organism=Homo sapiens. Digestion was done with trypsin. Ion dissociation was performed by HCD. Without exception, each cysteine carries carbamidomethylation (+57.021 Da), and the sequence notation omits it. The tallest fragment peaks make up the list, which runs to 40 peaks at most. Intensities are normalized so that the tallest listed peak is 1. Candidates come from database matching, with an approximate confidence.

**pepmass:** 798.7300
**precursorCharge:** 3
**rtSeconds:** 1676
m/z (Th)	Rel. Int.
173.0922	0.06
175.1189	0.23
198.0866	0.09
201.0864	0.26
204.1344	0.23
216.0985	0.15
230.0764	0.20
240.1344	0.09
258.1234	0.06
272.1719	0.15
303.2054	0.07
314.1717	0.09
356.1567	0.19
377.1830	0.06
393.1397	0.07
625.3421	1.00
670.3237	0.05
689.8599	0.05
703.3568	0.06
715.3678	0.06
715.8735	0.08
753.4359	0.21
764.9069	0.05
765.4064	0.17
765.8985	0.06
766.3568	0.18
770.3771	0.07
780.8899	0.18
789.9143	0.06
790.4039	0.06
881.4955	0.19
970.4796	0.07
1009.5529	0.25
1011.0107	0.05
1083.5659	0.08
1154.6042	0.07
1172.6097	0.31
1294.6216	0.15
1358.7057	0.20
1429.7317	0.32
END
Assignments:
175.1189: y_1 +R
272.1719: y_2 +P
625.3421: y_6
753.4359: y_7 +K
881.4955: y_8 +Q
1009.5529: y_9 +Q
1172.6097: y_10 +Y
1358.7057: y_11 +W
1429.7317: y_12 +A
715.3678: y_12^2
201.0864: b_2 +[Acetyl]-AS
173.0922: a_2
198.0866: int. SQ-H2O
216.0985: int. SQ
258.1234: int. AW
715.8735: y_12^2 13C
Ranking:
1. [Acetyl]-ASQSVSSYLAWYQQKPGQAPR: firm, 99%
Precursor neutral mass: 2393.168 Da; Residues whose order the peaks leave open: A1-S2, Q3-L9, P16-A19